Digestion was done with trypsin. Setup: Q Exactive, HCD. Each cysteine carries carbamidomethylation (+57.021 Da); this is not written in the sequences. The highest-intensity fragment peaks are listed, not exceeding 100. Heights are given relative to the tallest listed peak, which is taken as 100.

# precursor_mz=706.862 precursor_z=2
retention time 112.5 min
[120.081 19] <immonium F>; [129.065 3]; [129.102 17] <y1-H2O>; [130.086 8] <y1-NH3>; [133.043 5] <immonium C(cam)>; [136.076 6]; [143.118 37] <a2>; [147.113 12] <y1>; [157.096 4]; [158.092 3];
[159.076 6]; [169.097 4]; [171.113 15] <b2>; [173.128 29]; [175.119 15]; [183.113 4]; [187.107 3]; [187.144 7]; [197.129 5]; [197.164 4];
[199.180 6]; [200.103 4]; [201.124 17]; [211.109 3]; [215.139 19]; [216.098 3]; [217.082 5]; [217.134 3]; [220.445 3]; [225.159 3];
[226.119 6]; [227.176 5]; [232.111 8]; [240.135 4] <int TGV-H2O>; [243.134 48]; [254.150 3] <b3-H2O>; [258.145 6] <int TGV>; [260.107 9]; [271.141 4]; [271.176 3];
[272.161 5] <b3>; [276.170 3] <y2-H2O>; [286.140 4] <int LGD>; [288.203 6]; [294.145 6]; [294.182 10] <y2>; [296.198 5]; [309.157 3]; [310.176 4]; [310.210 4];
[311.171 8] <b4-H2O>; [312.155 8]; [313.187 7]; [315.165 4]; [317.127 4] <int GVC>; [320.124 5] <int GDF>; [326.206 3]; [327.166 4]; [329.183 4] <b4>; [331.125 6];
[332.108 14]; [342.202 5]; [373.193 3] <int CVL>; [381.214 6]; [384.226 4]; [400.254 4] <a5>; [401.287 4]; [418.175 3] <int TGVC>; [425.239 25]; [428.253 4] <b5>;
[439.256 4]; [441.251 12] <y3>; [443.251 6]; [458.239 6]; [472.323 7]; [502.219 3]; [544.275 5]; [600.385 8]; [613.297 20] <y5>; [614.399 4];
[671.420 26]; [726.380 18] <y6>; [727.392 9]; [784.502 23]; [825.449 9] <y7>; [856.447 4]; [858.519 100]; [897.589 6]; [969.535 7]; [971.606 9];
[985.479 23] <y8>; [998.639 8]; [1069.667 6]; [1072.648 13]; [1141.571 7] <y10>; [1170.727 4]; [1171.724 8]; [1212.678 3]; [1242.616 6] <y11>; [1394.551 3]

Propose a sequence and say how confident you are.
GITGVCVLGDFFK (confident)
Likely also present: IEVTIPFGGVILR, charge 2, m/z 707.43; its peaks: y1 175.119, b2 243.134, y2 288.203, b3 342.202, y3 401.287, b4 443.251, y6 614.399, y8 858.519, y9 971.606, y10 1072.648, y11 1171.724